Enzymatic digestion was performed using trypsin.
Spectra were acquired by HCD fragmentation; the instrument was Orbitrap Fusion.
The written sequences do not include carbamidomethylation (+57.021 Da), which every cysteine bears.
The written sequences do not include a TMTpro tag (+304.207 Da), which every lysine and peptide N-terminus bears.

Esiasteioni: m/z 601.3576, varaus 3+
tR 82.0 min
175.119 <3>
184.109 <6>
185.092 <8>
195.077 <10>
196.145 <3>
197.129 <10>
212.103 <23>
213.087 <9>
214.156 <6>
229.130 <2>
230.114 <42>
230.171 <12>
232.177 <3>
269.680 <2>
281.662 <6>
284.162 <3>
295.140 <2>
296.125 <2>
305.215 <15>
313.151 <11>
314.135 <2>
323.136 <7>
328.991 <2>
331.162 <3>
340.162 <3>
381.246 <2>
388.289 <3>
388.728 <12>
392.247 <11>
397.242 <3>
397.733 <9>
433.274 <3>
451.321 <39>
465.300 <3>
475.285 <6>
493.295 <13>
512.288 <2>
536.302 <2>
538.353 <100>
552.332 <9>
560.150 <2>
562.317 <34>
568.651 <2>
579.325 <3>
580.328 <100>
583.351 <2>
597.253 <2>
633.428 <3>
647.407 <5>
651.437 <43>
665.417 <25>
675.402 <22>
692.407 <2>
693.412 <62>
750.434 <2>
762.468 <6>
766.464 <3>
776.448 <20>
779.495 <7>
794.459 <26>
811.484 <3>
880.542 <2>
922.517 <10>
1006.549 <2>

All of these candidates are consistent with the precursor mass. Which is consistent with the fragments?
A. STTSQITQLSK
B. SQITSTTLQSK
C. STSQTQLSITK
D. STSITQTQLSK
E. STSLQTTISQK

Option D: STSITQTQLSK. Matched ions (b and y): 9 for A, 7 for B, 4 for C, 12 for D and 8 for E.

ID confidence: secure, 99%
What each peak is:
  451.32 y1
  538.35 y2
  269.68 y2++
  651.44 y3
  779.50 y4
  880.54 y5
  392.25 b1
  493.30 b2
  580.33 b3
  693.41 b4
  794.46 b5
  922.52 b6
  633.43 y3-H2O
  762.47 y4-NH3
  381.25 y4-H2O++
  475.29 b2-H2O
  562.32 b3-H2O
  675.40 b4-H2O
  776.45 b5-H2O
  1006.55 b7-NH3
  465.30 a2
  552.33 a3
  665.42 a4
  766.46 a5
  212.10 internal TQ-H2O
  230.11 internal TQ
  313.15 internal TQT-H2O
  331.16 internal TQT
  305.22 whole tag